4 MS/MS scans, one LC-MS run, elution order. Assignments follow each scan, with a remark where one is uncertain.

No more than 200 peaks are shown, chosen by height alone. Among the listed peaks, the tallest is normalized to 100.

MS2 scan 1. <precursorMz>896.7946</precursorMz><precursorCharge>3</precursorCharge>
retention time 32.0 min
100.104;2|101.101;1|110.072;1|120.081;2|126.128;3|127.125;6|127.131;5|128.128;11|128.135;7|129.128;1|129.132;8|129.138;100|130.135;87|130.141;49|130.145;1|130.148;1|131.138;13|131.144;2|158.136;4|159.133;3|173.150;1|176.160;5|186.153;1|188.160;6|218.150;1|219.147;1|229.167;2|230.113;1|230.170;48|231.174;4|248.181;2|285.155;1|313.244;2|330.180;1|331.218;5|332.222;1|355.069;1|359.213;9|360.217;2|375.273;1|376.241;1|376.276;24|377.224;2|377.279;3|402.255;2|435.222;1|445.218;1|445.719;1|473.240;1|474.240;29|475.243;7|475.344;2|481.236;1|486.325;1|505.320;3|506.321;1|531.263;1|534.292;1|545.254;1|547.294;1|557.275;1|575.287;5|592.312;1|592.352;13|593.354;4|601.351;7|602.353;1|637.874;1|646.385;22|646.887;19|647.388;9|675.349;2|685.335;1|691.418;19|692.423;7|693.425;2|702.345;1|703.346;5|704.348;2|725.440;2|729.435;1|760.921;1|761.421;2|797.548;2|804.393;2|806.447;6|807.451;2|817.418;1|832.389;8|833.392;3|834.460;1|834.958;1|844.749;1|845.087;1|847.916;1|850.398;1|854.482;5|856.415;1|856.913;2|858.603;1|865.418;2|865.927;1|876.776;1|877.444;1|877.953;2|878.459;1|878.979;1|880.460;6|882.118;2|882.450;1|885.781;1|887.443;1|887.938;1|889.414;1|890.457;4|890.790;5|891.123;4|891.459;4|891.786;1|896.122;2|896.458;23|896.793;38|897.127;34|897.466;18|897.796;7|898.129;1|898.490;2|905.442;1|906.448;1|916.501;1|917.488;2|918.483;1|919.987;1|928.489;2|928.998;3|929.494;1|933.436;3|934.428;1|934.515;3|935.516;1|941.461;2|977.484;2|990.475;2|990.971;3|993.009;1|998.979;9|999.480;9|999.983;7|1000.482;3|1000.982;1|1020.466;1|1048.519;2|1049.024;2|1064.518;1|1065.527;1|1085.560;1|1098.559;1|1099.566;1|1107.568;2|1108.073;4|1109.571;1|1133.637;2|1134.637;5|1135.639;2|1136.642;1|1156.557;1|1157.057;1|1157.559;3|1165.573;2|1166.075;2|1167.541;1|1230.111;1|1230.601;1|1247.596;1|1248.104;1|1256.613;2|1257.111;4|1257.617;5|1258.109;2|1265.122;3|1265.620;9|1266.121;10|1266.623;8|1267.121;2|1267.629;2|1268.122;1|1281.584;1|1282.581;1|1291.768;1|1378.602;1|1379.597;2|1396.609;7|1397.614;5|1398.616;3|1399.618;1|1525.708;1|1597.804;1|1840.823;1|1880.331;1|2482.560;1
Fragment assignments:
129.138: reporter
130.135: reporter
130.141: reporter
230.170: tag ion
896.793: p+++ M+1
897.127: p+++ M+2
474.240: b2
376.276: y1
896.458: p+++
646.385: y7++
691.418: y4
646.887: y7++ M+1
897.466: p+++ M+3
131.138: reporter
592.352: y3
128.128: reporter
999.480: b13++ M+1
998.979: b13++
359.213: b1
647.388: y7++ M+2
129.132: reporter
832.389: b5
1396.609: b10
128.135: reporter
999.983: b13++ M+2
692.423: y4 M+1
475.243: b2 M+1
601.351: int DK(tmt)Q
127.125: reporter
806.447: y5
703.346: b4
890.790: p-H2O+++ M+1
331.218: a1
575.287: b3
1397.614: b10 M+1
127.131: reporter
1108.073: y15++ M+1
231.174: tag ion M+1
891.459: p-H2O+++ M+3
891.123: p-H2O+++ M+2
593.354: y3 M+1
890.457: p-H2O+++
933.436: b6
1398.616: b10 M+2
1000.482: b13++ M+3
928.998: y12++ M+1
377.279: y1 M+1
126.128: reporter
990.971: b13-NH3++ M+1
833.392: b5 M+1
505.320: y2
990.475: b13-NH3++
877.953: b11++ M+1
360.217: b1 M+1
804.393: a5
693.425: y4 M+2
1107.568: y15++
928.489: y12++
1048.519: b14++
761.421: y9++ M+1
807.451: y5 M+1
120.081: immonium F
941.461: b12++
675.349: a4
1379.597: b10-H2O M+1
131.144: reporter
1049.024: b14++ M+1
704.348: b4 M+1
760.921: y9++
834.460: y10++
1020.466: b7
130.145: reporter
602.353: int DK(tmt)Q M+1
1281.584: b9
929.494: y12++ M+2
834.958: y10++ M+1
637.874: y7-NH3++
1282.581: b9 M+1
557.275: b3-H2O
547.294: a3
230.113: int TQ
1157.057: b16++ M+1
877.444: b11++
919.987: y12-NH3++
1167.541: b8
878.459: b11++ M+2
506.321: y2 M+1
486.325: int K(tmt)Q
1291.768: y7
1399.618: b10 M+3
1156.557: b16++
916.501: y6-H2O
993.009: y13++
332.222: a1 M+1
1378.602: b10-H2O
685.335: b4-H2O
906.448: a6 M+1
1098.559: y15-H2O++
905.442: a6
129.128: reporter
130.148: reporter
Top candidate: (tmt)-EDTQETSFNDK(tmt)QDVSEK(tmt) picked at isotope +1
Match probability: 99%

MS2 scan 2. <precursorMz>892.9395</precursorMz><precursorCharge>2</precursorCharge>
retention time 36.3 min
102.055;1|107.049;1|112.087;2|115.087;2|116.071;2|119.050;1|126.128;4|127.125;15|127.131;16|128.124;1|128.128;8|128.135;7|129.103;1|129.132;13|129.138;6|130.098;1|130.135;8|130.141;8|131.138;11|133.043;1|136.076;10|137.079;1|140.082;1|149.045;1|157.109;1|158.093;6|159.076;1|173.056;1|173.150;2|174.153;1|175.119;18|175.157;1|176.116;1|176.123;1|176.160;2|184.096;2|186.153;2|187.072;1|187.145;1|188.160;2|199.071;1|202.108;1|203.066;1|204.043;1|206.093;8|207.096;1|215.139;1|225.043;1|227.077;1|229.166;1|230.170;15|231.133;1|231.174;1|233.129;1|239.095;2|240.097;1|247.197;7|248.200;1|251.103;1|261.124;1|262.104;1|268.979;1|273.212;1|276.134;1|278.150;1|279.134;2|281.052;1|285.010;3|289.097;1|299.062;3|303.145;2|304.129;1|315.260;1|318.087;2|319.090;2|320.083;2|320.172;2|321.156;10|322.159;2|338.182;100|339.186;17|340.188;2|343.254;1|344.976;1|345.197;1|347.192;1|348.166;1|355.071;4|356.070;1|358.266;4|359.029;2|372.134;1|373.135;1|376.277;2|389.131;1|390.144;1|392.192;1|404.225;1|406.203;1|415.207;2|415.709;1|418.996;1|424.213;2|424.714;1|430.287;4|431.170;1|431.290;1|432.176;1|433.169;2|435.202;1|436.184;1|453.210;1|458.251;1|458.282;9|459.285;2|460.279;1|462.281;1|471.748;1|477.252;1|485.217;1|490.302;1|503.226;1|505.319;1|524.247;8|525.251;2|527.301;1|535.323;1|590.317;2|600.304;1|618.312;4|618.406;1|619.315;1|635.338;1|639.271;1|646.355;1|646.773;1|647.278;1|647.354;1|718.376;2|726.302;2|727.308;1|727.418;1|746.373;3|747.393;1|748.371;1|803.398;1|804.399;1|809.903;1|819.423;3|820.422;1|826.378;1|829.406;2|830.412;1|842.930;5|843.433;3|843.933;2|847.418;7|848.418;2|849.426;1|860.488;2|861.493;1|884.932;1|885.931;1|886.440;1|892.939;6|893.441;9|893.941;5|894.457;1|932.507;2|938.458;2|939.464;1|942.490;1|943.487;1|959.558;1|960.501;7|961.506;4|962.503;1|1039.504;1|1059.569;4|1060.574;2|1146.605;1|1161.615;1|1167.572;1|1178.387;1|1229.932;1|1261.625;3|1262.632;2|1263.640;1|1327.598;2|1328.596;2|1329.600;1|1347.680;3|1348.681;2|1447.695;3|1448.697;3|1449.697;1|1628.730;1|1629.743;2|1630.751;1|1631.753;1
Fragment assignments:
338.182: y2
175.119: y1
339.186: y2 M+1
127.131: reporter
127.125: reporter
230.170: tag ion
129.132: reporter
131.138: reporter
321.156: y2-NH3
136.076: immonium Y
458.282: b1
893.441: p++ M+1
130.141: reporter
130.135: reporter
128.128: reporter
524.247: y4
128.135: reporter
960.501: b5
847.418: b4
158.093: y1-NH3
892.939: p++
129.138: reporter
893.941: p++ M+2
430.287: a1
126.128: reporter
1059.569: b6
961.506: b5 M+1
618.312: b2
1448.697: b10 M+1
1447.695: b10
746.373: b3
819.423: a4
1261.625: b8
1060.574: b6 M+1
112.087: immonium R-NH3
848.418: b4 M+1
525.251: y4 M+1
459.285: b1 M+1
829.406: b4-H2O
1327.598: y11
322.159: y2-NH3 M+1
726.302: y6
932.507: a5
320.172: y2-H2O
340.188: y2 M+2
1328.596: y11 M+1
1262.632: b8 M+1
590.317: a2
718.376: a3
938.458: y8
1039.504: y9
943.487: b5-H2O M+1
436.184: y3-NH3
1449.697: b10 M+2
942.490: b5-H2O
619.315: b2 M+1
389.131: int SDAD
203.066: int SD
820.422: a4 M+1
372.134: int C(cam)QT-H2O
639.271: y5
962.503: b5 M+2
830.412: b4-H2O M+1
176.123: y1 M+1
289.097: int C(cam)Q
157.109: y1-H2O
390.144: int C(cam)QT
849.426: b4 M+2
231.174: tag ion M+1
137.079: immonium Y M+1
1146.605: b7
1167.572: y10
1263.640: b8 M+2
727.308: y6 M+1
431.290: a1 M+1
1329.600: y11 M+2
600.304: b2-H2O
215.139: int TL
939.464: y8 M+1
159.076: int DA-CO
453.210: y3
187.072: int DA
128.124: reporter
187.145: int TL-CO
503.226: int C(cam)QTL
373.135: int C(cam)QT-H2O M+1
435.202: y3-H2O
133.043: immonium C(cam)
Top candidate: (tmt)-K(succ)C(cam)QTLVSDADYR
Match probability: 90%

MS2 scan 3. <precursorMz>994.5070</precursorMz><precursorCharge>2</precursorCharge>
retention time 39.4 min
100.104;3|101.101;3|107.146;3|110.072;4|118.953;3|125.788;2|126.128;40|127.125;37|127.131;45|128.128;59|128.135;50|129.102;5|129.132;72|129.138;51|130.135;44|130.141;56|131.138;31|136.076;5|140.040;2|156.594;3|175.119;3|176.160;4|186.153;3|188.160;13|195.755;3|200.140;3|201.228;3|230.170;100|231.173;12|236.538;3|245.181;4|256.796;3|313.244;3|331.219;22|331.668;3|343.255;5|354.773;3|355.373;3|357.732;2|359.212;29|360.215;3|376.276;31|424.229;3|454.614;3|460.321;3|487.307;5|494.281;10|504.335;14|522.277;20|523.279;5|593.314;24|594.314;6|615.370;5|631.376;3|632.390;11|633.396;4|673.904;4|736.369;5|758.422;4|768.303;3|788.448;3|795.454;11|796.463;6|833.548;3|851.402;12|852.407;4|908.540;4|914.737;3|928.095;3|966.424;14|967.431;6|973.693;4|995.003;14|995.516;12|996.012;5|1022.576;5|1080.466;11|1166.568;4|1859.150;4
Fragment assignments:
230.170: tag ion
129.132: reporter
128.128: reporter
130.141: reporter
129.138: reporter
128.135: reporter
127.131: reporter
130.135: reporter
126.128: reporter
127.125: reporter
376.276: y1
131.138: reporter
359.212: b1
593.314: b3
331.219: a1
522.277: b2
504.335: y2
966.424: b6
231.173: tag ion M+1
851.402: b5
795.454: y4
1080.466: b7
632.390: y3
494.281: a2
967.431: b6 M+1
796.463: y4 M+1
594.314: b3 M+1
136.076: immonium Y
487.307: y2-NH3
736.369: b4
615.370: y3-NH3
1022.576: y6
523.279: b2 M+1
908.540: y5
852.407: b5 M+1
633.396: y3 M+1
360.215: b1 M+1
Top candidate: (tmt)-EYAE(me)DDNIYQQK(tmt)
Match probability: 90%

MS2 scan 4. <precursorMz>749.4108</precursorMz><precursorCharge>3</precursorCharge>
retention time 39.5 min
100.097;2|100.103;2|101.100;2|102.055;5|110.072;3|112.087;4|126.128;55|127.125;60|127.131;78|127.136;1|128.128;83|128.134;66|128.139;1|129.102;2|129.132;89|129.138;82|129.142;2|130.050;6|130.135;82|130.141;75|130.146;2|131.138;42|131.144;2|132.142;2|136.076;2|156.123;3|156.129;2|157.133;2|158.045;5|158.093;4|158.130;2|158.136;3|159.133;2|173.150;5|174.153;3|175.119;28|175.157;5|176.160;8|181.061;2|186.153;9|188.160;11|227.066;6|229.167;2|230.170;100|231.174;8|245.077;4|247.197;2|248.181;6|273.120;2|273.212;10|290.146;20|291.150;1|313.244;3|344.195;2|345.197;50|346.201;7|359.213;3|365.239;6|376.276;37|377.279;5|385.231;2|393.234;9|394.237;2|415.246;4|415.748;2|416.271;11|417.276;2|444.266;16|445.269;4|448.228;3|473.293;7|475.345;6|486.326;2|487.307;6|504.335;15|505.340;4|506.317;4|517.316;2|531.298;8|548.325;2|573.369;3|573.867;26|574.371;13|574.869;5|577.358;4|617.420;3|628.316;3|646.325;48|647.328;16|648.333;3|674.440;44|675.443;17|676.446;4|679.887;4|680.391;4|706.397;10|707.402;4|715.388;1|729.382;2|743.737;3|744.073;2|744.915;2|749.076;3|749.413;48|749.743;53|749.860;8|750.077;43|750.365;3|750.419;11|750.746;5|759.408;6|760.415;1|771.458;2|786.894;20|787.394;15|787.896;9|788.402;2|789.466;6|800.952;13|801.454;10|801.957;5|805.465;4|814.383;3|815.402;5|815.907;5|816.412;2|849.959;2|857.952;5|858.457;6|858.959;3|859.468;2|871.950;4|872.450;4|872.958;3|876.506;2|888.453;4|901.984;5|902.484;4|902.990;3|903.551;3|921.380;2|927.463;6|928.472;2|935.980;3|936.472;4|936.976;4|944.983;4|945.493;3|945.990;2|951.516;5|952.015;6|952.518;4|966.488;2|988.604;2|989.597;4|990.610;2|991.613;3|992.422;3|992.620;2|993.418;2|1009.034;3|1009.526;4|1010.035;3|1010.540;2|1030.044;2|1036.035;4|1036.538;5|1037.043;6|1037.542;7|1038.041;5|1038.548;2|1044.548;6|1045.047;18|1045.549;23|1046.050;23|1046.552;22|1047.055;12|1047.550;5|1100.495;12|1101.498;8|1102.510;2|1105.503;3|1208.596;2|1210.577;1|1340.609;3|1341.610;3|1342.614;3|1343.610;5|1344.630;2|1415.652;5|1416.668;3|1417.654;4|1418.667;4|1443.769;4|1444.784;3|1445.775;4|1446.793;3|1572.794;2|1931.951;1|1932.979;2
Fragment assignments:
230.170: tag ion
129.132: reporter
128.128: reporter
129.138: reporter
130.135: reporter
127.131: reporter
130.141: reporter
128.134: reporter
127.125: reporter
126.128: reporter
749.743: p+++ M+1
345.197: b1
646.325: b4
749.413: p+++
674.440: y4
750.077: p+++ M+2
131.138: reporter
376.276: y1
573.867: y6++
786.894: b10++
675.443: y4 M+1
647.328: b4 M+1
444.266: b2
504.335: y2
787.394: b10++ M+1
800.952: y10++
574.371: y6++ M+1
1100.495: b8
416.271: a2
801.454: y10++ M+1
787.896: b10++ M+2
231.174: tag ion M+1
531.298: b3
1101.498: b8 M+1
346.201: b1 M+1
473.293: int DK(tmt)
789.466: y5
927.463: b13-NH3++
487.307: y2-NH3
952.015: y13++ M+1
858.457: y11++
227.066: int ED(-h2o)
759.408: b5
102.055: immonium E
801.957: y10++ M+2
951.516: y13++
815.402: b11++
574.869: y6++ M+2
377.279: y1 M+1
815.907: b11++ M+1
901.984: y12++
871.950: b12++
888.453: b6
445.269: b2 M+1
680.391: y8++ M+1
902.484: y12++ M+1
676.446: y4 M+2
872.450: b12++ M+1
952.518: y13++ M+2
679.887: y8++
505.340: y2 M+1
648.333: b4 M+2
902.990: y12++ M+2
628.316: b4-H2O
935.980: b13++
617.420: y3
872.958: b12++ M+2
858.959: y11++ M+1
743.737: p-NH3+++
859.468: y11++ M+2
816.412: b11++ M+2
1102.510: b8 M+2
744.073: p-NH3+++ M+1
131.144: reporter
486.326: y2-H2O
1572.794: b10
788.402: b10++ M+3
417.276: a2 M+1
771.458: y5-H2O
729.382: b9++
132.142: reporter M+1
849.959: y11-NH3++
130.146: reporter
129.142: reporter
128.139: reporter
127.136: reporter
760.415: b5 M+1
Top candidate: (tmt)-DVSDIED(-h2o)DK(tmt)DGIQK(tmt)
Match probability: 45%
Competing matches: (tmt)-DVSDIEDD(-h2o)K(tmt)DGIQK(tmt) (45%)
Same sequence; the site is what is uncertain.

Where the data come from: Source species: Mus musculus. Sample conditions: strain: C57BL/6 background; material: tibialis anterior muscle; health: mixed: healthy and Duchenne muscular dystrophy models; multiplexed genotypes: wild type, mdx, mdx52 (3 mice each); fraction: IEF fraction 17. Enzyme used for proteolysis: trypsin. Instrument = Q Exactive; fragmentation = HCD.